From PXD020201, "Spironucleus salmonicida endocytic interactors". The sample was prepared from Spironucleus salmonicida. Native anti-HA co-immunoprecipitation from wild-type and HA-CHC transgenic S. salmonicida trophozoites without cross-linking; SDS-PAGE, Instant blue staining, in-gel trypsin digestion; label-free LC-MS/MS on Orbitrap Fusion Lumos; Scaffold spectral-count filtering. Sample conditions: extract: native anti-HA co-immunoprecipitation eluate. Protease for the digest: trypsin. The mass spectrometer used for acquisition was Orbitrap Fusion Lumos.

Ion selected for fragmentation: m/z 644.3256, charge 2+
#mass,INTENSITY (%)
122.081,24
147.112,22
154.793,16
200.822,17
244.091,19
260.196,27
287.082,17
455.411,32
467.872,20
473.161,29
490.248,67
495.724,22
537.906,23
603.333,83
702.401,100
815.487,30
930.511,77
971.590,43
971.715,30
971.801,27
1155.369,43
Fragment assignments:
y1 +K: 147.112
y2 +I: 260.196
y4 +DD: 490.248
y5 +L: 603.333
y6 +V: 702.401
y7 +L: 815.487
y8 +D: 930.511
b4: 473.161
internal DQ: 244.091
First choice: NDQDLVLDDIK
Reliability: 99%
Mods: none | Elemental formula: C54H90N14O22 | Backbone bonds with an ion: 7 of 10 | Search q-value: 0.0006 | Protein match: Hsp88-like protein (SS50377_12298, V6LTM7) | Organism: Spironucleus salmonicida | Observed mass: 1286.637 Da